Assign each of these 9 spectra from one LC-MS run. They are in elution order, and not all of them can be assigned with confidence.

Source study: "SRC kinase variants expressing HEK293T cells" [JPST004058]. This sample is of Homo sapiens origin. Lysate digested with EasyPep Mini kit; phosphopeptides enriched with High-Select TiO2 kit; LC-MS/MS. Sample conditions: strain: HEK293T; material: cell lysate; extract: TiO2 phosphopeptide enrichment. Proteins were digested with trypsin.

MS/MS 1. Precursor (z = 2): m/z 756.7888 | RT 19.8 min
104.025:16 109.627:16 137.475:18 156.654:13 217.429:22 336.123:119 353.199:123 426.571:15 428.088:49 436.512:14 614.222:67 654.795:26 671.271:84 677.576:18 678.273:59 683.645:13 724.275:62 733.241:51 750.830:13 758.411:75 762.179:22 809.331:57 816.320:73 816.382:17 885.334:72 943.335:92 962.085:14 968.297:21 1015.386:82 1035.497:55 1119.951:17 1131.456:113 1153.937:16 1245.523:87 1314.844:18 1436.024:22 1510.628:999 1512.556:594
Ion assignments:
y6	885.33
b3	336.12
p	1512.56
Best match: GDYYEAHQMY(+79.97)R [tentative]; else GDYY(+79.97)EAHQMYR [doubtful]
The doubt is over which residue is modified.
Observed mass: 1511.563 Da

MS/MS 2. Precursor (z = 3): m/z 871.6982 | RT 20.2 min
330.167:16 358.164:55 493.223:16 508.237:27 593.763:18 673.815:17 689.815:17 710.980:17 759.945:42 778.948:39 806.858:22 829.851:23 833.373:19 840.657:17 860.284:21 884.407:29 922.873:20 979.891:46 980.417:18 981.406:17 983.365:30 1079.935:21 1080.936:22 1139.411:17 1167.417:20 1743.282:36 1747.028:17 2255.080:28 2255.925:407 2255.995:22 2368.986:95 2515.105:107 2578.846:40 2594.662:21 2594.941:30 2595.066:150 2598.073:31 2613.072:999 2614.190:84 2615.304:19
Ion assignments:
y9	983.37
y15²⁺	829.85
y17²⁺	922.87
y18²⁺	979.89
y20²⁺	1079.94
y21	2255.93
y22	2368.99
b3	358.16
b5-H2O	508.24
b15-H2O²⁺	806.86
a3	330.17
p	2613.07
Best match: EDLPAENGETKTEESPAS(+79.97)DEAGEK [tentative]; else EDLPAENGETKTEES(+79.97)PASDEAGEK [doubtful]
The doubt is over which residue is modified.
Protein: Non-histone chromosomal protein HMG-14 (HMGN1, P05114); Organism: Homo sapiens; Observed mass: 2612.073 Da

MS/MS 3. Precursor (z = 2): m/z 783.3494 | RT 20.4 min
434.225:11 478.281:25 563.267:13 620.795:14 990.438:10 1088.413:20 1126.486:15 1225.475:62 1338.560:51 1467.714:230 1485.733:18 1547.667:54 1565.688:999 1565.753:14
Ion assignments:
y4	434.23
y5	563.27
y10	1088.41
y11	1225.48
y12	1338.56
b4	478.28
y10-H3PO4	990.44
y12-H3PO4²⁺	620.80
p	1565.69
Best match: NIIHGS(+79.97)DSVESAEK [tentative]; else NIIHGSDS(+79.97)VESAEK [tentative]
The doubt is over which residue is modified.
Protein: Nucleoside diphosphate kinase A (NME1, P15531); Organism: Homo sapiens; Observed mass: 1564.684 Da

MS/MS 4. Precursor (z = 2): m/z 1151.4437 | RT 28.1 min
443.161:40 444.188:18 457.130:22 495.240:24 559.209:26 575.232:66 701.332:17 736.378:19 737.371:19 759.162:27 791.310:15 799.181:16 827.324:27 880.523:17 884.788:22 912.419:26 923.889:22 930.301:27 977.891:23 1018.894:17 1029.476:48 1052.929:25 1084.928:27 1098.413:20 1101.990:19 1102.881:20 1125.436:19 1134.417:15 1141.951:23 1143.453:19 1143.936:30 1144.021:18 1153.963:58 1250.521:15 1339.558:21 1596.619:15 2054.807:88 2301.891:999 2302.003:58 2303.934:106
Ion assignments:
y5	575.23
y7	791.31
b18	2054.81
b19²⁺	1084.93
b18-H2O²⁺	1018.89
p	2301.89
Best match: GHLDAELDAY(+79.97)M(+15.99)AQTDPETND [tentative]
Observed mass: 2300.873 Da

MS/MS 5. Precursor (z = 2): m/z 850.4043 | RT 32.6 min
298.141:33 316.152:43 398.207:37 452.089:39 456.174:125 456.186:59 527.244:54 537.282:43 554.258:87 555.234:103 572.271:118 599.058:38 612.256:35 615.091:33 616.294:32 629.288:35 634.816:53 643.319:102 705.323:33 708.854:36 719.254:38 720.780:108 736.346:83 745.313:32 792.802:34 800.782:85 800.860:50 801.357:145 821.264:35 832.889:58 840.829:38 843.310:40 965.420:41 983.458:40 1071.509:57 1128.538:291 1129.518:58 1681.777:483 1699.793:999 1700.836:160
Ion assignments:
y8	1071.51
y9	1128.54
b6	572.27
b7	629.29
b10	983.46
b5-NH3	456.17
b6-H2O	554.26
b6-NH3	555.23
b7-NH3	612.26
b10-H2O	965.42
p	1699.79
Best match: QTGEGVGPQEY(+79.97)TLLK [tentative]; else QTGEGVGPQEYT(+79.97)LLK [doubtful]
The doubt is over which residue is modified.
Observed mass: 1698.794 Da

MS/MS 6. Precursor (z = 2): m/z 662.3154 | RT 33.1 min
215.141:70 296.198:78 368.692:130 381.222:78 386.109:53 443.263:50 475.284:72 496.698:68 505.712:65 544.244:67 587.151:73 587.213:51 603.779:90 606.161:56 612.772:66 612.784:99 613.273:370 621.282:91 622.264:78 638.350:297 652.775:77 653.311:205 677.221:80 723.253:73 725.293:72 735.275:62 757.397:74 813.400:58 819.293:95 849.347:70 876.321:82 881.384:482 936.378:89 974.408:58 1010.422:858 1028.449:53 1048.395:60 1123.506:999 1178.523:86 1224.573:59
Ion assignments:
y4	475.28
y5	638.35
y6	881.38
y7	1010.42
y7²⁺	505.71
y8	1123.51
y9	1224.57
y9²⁺	612.78
b6	849.35
b7	936.38
y9-H2O²⁺	603.78
b3-H2O	296.20
p-H2O²⁺	653.31
internal TI	215.14
internal TIEY(+79.97)	587.21
Best match: VTIEY(+79.97)YSQLK [confident]
Protein: 4-trimethylaminobutyraldehyde dehydrogenase (ALDH9A1, P49189); Organism: Homo sapiens; Observed mass: 1322.616 Da

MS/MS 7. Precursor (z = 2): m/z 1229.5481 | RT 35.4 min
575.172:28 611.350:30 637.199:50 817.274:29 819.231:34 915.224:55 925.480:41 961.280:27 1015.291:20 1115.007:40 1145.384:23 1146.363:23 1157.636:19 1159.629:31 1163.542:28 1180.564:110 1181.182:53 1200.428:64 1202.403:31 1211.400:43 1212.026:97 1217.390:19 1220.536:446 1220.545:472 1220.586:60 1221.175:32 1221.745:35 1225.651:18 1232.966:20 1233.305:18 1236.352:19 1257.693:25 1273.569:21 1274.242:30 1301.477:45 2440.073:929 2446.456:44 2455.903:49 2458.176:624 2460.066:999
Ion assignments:
y10	1157.64
b4	575.17
b8	1145.38
b9	1202.40
b10	1301.48
b6-H2O	915.22
p-H3PO4²⁺	1180.56
p-H2O²⁺	1220.54
Best match: ETTY(+79.97)Y(+79.97)DVLGVKPNATQEELK [tentative]
Observed mass: 2457.082 Da

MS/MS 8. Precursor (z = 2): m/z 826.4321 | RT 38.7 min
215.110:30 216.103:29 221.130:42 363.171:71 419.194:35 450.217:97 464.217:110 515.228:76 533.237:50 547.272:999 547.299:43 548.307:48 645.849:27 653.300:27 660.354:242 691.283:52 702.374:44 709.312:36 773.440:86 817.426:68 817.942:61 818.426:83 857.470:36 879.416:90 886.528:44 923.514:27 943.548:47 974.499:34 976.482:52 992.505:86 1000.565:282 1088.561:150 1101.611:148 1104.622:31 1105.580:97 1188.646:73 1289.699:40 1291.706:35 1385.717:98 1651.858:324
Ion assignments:
y4	450.22
y5	547.27
y6	660.35
y7	773.44
y8	886.53
y9	943.55
y10	1000.57
y11	1101.61
y12	1188.65
y14²⁺	702.37
b3	363.17
b4	464.22
b7	709.31
b9	879.42
b10	992.51
b11	1105.58
y14-H2O	1385.72
b5-H2O	533.24
b10-H2O	974.50
b11-NH3	1088.56
a2	221.13
p-H2O²⁺	817.43
p	1651.86
Best match: TFNTSTGGLLLPSDTK [confident]
Protein: X-ray repair cross-complementing protein 6 (XRCC6, P12956); Organism: Homo sapiens; Observed mass: 1650.850 Da

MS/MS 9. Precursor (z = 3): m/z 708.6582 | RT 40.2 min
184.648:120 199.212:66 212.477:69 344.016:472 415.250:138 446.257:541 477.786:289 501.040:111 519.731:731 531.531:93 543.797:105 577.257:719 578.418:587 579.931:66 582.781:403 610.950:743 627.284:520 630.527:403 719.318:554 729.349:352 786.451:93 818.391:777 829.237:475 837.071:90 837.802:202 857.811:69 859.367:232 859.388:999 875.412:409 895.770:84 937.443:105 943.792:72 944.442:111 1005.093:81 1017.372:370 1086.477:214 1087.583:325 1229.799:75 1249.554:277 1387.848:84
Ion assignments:
y4	446.26
y7	818.39
y8	875.41
y9²⁺	519.73
y10²⁺	577.26
b5	729.35
b8	1086.48
b9	1249.55
Best match: KFY(+79.97)PLEIDYGQDEEAVK [fairly confident]
Protein: Poly [ADP-ribose] polymerase 1 (PARP1, P09874); Organism: Homo sapiens; Observed mass: 2122.953 Da